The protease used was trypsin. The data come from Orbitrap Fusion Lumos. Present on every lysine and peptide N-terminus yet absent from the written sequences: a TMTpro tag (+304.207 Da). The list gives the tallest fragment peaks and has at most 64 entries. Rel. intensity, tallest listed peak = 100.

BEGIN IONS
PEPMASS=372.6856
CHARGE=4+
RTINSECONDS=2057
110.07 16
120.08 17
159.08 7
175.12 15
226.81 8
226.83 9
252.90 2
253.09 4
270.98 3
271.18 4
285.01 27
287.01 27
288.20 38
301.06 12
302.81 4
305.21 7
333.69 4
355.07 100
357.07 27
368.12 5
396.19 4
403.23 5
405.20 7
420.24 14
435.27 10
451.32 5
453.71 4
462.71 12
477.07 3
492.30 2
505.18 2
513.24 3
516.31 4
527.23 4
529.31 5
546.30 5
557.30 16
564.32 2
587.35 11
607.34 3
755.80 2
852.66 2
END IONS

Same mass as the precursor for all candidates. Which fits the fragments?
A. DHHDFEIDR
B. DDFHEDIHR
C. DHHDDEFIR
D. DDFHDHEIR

C fits best.

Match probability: 99%
Explained peaks: Imm-H = 110.07, Imm-F = 120.08, y1 = 175.12, y2-17 = 271.18, y2 = 288.20, whole tag = 305.21, int(HDD) = 368.12, b4-18(2+) = 396.19, b4(2+) = 405.20, b1 = 420.24, y3 = 435.27, b5-18(2+) = 453.71, b5(2+) = 462.71, int(HHDD) = 505.18, b6(2+) = 527.23, a2 = 529.31, y4-18 = 546.30, b2 = 557.30, y4 = 564.32